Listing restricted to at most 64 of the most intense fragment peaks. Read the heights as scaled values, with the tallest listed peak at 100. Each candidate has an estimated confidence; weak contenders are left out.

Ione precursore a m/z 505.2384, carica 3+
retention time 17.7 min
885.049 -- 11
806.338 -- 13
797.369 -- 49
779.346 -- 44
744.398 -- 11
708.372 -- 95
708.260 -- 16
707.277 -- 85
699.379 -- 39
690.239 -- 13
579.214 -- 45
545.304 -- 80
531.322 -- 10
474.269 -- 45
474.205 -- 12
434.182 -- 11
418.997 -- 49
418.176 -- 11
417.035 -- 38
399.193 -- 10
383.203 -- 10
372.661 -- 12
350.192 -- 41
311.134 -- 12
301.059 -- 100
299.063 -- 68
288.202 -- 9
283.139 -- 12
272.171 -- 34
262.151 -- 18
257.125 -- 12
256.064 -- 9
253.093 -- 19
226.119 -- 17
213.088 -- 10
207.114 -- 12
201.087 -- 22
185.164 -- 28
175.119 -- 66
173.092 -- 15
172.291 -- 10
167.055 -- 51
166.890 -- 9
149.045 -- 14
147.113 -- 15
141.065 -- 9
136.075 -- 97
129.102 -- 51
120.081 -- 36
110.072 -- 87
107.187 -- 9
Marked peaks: y1 (147.113) | y5 (474.269) | y6 (545.304) | y7 (708.372) | b2 (253.093) | b5 (579.214) | b7 (707.277) | b8 (806.338) | y1-H2O (129.102) | b7-NH3 (690.239) | internal AAN (257.125) | imm. H (110.072) | imm. Y (136.075)
Interpretation: HDPDNAGVYAANAAK
P(correct): 99%
Molecular formula: C64H96N20O23 | Theoretical neutral mass: 1512.6957 Da | Error: -1.5 ppm | Explained intensity: 41% | Backbone bonds with an ion: 7 of 14 | Protein match: High-affinity zinc uptake system protein ZnuA (znuA, A1B9L0) | Organism: Paracoccus denitrificans

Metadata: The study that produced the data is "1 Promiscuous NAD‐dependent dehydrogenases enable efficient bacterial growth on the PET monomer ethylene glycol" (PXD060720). The biological material was derived from Paracoccus denitrificans SD1. The study asks which enzymes let Paracoccus denitrificans grow on the PET monomer ethylene glycol. Label-free whole-cell proteomics compared cells grown on ethylene glycol with cells grown on glyoxylate, and also profiled laboratory-evolved strains grown on ethylene glycol. Experimental condition: material: cells. Digestion protease: trypsin. Measured on Orbitrap Exploris 480 (HCD).